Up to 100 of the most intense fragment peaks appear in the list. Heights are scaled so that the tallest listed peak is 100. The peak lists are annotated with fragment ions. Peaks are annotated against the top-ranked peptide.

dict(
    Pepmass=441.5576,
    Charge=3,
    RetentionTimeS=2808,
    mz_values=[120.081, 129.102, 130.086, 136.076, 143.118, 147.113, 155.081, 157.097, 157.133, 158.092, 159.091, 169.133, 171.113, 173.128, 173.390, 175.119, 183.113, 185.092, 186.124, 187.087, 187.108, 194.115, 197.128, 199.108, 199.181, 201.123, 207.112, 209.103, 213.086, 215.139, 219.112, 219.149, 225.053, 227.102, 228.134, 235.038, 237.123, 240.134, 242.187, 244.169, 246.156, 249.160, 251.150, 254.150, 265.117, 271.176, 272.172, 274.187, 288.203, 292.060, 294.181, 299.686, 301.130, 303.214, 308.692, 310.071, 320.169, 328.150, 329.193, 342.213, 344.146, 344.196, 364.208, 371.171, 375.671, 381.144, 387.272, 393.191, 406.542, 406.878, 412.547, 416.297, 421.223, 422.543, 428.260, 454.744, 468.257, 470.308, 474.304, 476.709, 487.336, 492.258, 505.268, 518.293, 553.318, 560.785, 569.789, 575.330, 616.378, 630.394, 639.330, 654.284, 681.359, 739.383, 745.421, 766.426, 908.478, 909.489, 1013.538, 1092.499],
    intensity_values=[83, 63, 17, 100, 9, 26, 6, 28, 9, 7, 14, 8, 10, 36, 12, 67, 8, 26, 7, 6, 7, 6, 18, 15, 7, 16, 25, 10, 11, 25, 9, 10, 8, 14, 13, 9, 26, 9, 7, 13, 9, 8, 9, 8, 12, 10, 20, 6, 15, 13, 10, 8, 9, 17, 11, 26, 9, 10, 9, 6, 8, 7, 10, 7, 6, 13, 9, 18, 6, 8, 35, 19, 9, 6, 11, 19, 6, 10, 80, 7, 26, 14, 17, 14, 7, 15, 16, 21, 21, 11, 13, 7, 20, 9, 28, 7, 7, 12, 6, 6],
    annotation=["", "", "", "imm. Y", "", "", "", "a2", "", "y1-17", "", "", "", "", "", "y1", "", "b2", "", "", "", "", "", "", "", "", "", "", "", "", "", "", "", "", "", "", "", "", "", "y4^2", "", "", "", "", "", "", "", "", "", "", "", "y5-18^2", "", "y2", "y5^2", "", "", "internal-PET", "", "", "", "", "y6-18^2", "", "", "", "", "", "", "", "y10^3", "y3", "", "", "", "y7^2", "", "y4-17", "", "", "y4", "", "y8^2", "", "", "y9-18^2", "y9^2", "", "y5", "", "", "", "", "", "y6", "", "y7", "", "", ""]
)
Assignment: SPETYEEALKR (99%)
Mods: none; Mass error: -0.3 ppm; Share of listed intensity explained: 32%; Cleavages seen: 10 of 10; Stretches of unproven order: none

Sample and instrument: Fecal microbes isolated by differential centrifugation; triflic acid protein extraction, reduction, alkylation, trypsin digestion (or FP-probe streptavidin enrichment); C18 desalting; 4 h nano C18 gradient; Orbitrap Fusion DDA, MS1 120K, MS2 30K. Sample details: organism: human gut microbiota; material: fecal microbes (stool). Protease used: trypsin. Spectra were acquired by HCD fragmentation; the instrument was Orbitrap Fusion.